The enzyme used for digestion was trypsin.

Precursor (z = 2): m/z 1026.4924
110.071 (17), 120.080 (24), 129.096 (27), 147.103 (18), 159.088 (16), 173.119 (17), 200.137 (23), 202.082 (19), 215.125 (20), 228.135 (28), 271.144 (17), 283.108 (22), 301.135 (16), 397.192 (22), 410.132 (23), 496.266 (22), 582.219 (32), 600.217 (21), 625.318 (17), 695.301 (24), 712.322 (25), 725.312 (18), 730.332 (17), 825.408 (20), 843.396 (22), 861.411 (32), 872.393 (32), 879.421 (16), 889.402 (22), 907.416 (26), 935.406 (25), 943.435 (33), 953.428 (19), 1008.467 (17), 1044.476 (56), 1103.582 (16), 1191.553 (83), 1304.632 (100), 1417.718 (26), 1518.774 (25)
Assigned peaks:
m/z 725.31: y5
m/z 872.39: y6
m/z 943.44: y7
m/z 1044.48: y8
m/z 1191.55: y9
m/z 1304.63: y10
m/z 1417.72: y11
m/z 1518.77: y12
m/z 861.41: b9
m/z 1008.47: b10
m/z 953.43: y17-18^2+
m/z 730.33: b8-18
m/z 843.40: b9-18
m/z 120.08: Imm-F
Proposed peptide: QSCGSATILFTAFNDYWK, probable, 90%
Modified residues: none
Theoretical neutral mass: 2050.9459 Da
Mass error: +11.9 ppm
Share of listed intensity explained: 48%
Residues the ladder does not order: Q1-A6, N14-K18